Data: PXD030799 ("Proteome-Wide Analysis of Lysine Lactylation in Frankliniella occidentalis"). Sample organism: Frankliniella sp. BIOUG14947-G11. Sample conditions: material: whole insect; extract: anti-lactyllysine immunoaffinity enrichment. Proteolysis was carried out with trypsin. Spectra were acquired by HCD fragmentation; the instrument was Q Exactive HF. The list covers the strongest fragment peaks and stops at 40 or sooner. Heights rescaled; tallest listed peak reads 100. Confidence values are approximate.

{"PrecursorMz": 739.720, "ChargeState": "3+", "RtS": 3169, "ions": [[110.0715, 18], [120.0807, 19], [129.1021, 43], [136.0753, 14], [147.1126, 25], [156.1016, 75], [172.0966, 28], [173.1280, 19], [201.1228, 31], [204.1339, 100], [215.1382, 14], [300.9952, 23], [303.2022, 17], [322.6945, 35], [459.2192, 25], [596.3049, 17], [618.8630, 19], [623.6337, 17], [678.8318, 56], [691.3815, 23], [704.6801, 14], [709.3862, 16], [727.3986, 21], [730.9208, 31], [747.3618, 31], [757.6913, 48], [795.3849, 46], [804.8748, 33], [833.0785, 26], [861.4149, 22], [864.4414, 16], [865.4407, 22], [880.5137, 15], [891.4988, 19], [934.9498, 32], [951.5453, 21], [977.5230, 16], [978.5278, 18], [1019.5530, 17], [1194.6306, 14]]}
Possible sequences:
1. ISVEGQIIDNEQK[+72.0211]QM[+15.9949]LVGK, uncertain
Peaks accounted for:
204.1339,y2
129.1021,y1-H2O
201.1228,b2
147.1126,y1
691.3815,y6
727.3986,b7
891.4988,y7
173.1280,a2
303.2022,y3
1019.5530,y8
596.3049,b6-H2O
709.3862,b7-H2O